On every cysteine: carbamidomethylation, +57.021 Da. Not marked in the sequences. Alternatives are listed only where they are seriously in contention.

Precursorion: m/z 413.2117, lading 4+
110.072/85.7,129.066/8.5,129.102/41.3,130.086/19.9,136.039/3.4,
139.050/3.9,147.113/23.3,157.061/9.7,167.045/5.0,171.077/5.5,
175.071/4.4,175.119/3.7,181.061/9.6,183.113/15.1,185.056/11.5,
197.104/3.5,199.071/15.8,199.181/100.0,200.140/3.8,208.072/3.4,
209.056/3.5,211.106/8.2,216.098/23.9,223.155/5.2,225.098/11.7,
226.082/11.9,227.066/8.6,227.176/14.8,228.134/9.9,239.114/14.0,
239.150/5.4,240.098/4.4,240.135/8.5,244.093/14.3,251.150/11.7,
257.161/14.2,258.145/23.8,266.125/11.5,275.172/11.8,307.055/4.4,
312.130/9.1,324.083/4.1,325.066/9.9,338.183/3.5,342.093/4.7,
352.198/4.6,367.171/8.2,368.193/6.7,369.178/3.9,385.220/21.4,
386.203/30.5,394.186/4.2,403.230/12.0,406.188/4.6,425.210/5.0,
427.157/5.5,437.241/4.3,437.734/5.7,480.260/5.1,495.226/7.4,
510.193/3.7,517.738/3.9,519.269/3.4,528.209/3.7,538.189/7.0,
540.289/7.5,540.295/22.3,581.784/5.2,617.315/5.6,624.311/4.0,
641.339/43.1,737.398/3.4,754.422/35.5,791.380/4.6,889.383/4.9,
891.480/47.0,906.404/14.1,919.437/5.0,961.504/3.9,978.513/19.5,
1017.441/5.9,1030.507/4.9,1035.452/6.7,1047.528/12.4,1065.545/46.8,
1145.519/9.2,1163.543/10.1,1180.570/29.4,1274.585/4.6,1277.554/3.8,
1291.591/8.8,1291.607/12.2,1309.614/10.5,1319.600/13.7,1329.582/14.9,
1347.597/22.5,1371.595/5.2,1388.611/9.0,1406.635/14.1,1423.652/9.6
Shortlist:
  LLNEDSSHLTHQQK (0.99)
Elemental formula: C69H112N22O25
Calculated monoisotopic mass: 1648.8169 Da
Share of listed intensity explained: 71%
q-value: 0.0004
Residues whose order the peaks leave open: none
Identified fragments: [(147.113, "y1+"), (275.172, "y2+"), (403.230, "y3+"), (540.289, "y4+"), (641.339, "y5+"), (754.422, "y6+"), (891.480, "y7+"), (978.513, "y8+"), (1065.545, "y9+"), (1180.570, "y10+"), (1309.614, "y11+"), (1423.652, "y12+"), (227.176, "b2+"), (624.311, "b11++"), (129.102, "y1-H2O+"), (130.086, "y1-NH3+"), (257.161, "y2-H2O+"), (258.145, "y2-NH3+"), (385.220, "y3-H2O+"), (386.203, "y3-NH3+"), (737.398, "y6-NH3+"), (437.241, "y7-H2O++"), (437.734, "y7-NH3++"), (1047.528, "y9-H2O+"), (1163.543, "y10-NH3+"), (581.784, "y10-H2O++"), (1291.607, "y11-H2O+"), (1406.635, "y12-NH3+"), (199.181, "a2+"), (157.061, "internal SS-H2O"), (175.071, "internal SS"), (197.104, "internal SH-CO"), (200.140, "internal LN-CO"), (216.098, "internal NE-CO"), (223.155, "internal HL-CO"), (225.098, "internal SH"), (226.082, "internal NE-H2O"), (228.134, "internal LN"), (239.114, "internal TH"), (244.093, "internal NE"), (251.150, "internal HL"), (266.125, "internal HQ"), (312.130, "internal SSH"), (338.183, "internal SHL"), (352.198, "internal HLT"), (367.171, "internal THQ"), (394.186, "internal HQQ"), (427.157, "internal DSSH"), (480.260, "internal LTHQ"), (110.072, "imm H")]

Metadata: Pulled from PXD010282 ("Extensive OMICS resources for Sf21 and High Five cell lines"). The study covers Spodoptera frugiperda and Trichoplusia ni. The sample: strain: Sf21; material: cells; extract: tryptic peptides, high pH reversed-phase prefractionated; method: MaxQuant Andromeda peak list, HCD FTMS. Peptides were produced with trypsin as the protease. Fragment m/z values are singly charged equivalents where a charge could be assigned, and as recorded otherwise.